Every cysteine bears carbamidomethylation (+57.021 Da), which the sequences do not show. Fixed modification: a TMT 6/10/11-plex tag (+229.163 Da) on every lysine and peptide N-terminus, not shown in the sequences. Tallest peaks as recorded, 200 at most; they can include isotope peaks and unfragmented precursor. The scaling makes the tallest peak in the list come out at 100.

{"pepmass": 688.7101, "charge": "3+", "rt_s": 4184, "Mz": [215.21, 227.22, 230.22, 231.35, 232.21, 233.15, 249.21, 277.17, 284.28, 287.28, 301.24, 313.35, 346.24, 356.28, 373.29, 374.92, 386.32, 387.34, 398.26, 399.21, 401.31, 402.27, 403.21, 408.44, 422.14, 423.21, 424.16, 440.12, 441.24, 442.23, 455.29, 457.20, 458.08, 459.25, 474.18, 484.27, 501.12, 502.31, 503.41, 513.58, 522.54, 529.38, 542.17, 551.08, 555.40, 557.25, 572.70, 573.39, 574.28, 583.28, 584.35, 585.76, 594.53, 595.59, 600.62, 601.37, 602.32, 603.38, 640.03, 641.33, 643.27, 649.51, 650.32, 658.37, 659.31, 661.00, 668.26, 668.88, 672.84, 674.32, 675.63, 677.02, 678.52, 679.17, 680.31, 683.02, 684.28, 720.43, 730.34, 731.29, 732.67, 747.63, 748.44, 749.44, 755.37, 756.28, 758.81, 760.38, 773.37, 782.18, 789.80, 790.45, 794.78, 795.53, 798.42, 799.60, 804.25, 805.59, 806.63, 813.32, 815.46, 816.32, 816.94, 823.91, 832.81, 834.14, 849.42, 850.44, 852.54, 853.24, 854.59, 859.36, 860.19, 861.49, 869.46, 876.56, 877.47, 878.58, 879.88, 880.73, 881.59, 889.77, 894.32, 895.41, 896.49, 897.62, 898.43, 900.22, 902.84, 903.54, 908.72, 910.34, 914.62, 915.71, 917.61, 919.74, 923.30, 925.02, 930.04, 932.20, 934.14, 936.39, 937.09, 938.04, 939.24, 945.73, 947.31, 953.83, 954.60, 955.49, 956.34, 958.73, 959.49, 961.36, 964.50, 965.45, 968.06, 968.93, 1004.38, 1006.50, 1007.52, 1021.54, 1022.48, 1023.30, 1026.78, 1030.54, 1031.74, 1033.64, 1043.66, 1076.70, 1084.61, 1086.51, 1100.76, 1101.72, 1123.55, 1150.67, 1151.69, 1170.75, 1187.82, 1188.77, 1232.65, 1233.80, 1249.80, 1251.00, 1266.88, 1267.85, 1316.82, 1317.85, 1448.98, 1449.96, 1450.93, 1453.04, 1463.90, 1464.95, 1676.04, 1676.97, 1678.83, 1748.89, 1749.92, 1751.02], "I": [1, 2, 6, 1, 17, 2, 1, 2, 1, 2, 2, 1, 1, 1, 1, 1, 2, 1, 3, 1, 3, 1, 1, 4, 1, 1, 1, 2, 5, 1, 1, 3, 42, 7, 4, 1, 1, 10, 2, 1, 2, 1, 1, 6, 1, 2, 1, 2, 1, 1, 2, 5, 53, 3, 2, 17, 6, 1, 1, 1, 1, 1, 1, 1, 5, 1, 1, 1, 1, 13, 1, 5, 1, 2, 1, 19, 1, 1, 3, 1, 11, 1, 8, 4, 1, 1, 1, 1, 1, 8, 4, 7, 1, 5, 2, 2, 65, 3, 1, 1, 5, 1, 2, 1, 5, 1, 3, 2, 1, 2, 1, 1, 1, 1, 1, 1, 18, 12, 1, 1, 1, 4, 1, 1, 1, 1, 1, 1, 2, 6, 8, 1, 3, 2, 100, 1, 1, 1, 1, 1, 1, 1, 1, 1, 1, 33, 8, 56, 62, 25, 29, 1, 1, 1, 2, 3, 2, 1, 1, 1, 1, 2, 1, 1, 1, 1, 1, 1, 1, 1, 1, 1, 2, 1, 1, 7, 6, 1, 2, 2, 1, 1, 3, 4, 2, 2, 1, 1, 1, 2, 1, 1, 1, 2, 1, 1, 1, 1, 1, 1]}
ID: GNTVFESGEVKPEGR
How sure: very strong, 99%
Mods: only the fixed ones
Mass error: +1.5 ppm
Source protein: Glycoprotein 25l (PAPYR_1553, A0ABQ8UWD0)
Location: 70-84
Assigned peaks: 232.21 y2, 401.31 b2, 402.27 b2 iso1, 408.44 y5^2, 441.24 y4-NH3, 442.23 y4-NH3 iso1, 458.08 y4 or y6^2, 502.31 b3, 503.41 b3 iso1, 522.54 y7^2, 551.08 y8^2, 573.39 a4, 594.53 y9^2, 601.37 b4, 602.32 b4 iso1, 683.02 parent-H2O^3, 730.34 b5-H2O, 731.29 b5-H2O iso1, 732.67 y11^2, 748.44 b5, 749.44 b5 iso1, 782.18 y12^2, 798.42 y5-NH3, 804.25 b11^2, 815.46 y5, 816.32 y5 iso1, 877.47 b6, 878.58 b6 iso1, 889.77 y14^2, 914.62 y6, 915.71 y6 iso1, 945.73 b14^2, 1150.67 b9, 1151.69 b9 iso1, 1187.82 y9, 1249.80 b10

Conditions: Species sampled: Paratrimastix pyriformis. Experimental condition: material: cells; tmt channels: differential centrifugation subcellular fractions (LOPIT). For digestion, trypsin was used. Precursors were fragmented using CID; instrument: Orbitrap Fusion. Fragment m/z values are accurate only to about 0.5.